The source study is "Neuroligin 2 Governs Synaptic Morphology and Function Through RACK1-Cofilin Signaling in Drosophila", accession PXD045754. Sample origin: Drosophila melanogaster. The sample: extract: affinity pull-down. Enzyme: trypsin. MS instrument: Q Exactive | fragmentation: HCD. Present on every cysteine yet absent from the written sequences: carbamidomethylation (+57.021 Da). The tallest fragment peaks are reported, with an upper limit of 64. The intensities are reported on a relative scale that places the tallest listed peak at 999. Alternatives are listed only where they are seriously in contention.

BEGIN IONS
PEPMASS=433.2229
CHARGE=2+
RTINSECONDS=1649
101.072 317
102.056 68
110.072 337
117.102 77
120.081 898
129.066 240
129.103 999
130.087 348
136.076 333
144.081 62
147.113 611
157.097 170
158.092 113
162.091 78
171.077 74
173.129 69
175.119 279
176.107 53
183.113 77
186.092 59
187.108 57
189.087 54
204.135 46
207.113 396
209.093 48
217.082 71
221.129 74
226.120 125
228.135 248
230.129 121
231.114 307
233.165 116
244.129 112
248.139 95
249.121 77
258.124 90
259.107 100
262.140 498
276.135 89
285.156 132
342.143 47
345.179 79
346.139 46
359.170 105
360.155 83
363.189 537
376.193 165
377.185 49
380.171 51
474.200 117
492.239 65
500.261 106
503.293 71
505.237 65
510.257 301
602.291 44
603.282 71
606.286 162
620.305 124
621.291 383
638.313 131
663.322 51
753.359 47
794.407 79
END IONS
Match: AGVQFTDK (almost certain)
Modified residues: none | Formula: C38H60N10O13 | Precursor mass error: -3.3 ppm | Matched intensity: 60% | Precursor neutral mass: 864.431 Da
Marked peaks: 101.072 is a(2); 120.081 is Imm-F; 129.066 is b(2); 129.103 is y(1)-H2O; 130.087 is y(1)-NH3; 147.113 is y(1); 157.097 is internal-GV; 189.087 is internal-TD-CO; 217.082 is internal-TD; 228.135 is b(3); 244.129 is y(2)-H2O; 248.139 is internal-QF-CO; 262.140 is y(2); 276.135 is internal-QF; 285.156 is internal-GVQ; 345.179 is y(3)-H2O; 359.170 is internal-QFT-H2O; 363.189 is y(3); 377.185 is internal-QFT; 510.257 is y(4); 620.305 is y(5)-H2O; 621.291 is y(5)-NH3; 638.313 is y(5); 794.407 is y(7)